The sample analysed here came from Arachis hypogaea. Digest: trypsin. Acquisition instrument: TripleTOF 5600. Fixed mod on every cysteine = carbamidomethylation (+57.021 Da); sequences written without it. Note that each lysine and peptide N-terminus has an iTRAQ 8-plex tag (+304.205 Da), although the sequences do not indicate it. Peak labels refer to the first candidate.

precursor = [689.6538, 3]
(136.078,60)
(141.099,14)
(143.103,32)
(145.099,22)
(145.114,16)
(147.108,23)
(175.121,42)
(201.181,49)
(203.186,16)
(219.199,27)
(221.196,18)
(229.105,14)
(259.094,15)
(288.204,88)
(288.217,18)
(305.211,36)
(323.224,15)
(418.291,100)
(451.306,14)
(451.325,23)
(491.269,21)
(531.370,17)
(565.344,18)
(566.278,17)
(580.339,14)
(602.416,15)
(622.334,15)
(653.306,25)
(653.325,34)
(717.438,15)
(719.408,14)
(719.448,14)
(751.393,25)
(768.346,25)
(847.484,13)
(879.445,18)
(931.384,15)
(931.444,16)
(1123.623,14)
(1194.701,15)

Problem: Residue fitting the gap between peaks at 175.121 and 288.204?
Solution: The gap equals 113.083 and corresponds to leucine or isoleucine (L/I), which has a residue mass of 113.084.

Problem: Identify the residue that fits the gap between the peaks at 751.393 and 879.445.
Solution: The residue mass of glutamine (Q) is 128.059, which matches the gap of 128.052.

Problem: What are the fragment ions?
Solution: 136.08 (immonium Y) | 175.12 (y1) | 288.20 (y2) | 305.21 (cleaved tag) | 418.29 (b1) | 653.33 (y5) | 751.39 (b4) | 768.35 (y6) | 879.45 (b5)

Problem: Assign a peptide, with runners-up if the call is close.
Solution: IM(+15.99)GEQEQYDSYDIR (confident)

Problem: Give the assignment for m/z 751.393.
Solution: You are looking at b4 at m/z 751.393, which corresponds to the first 4 residues (IMGE), charge 1+.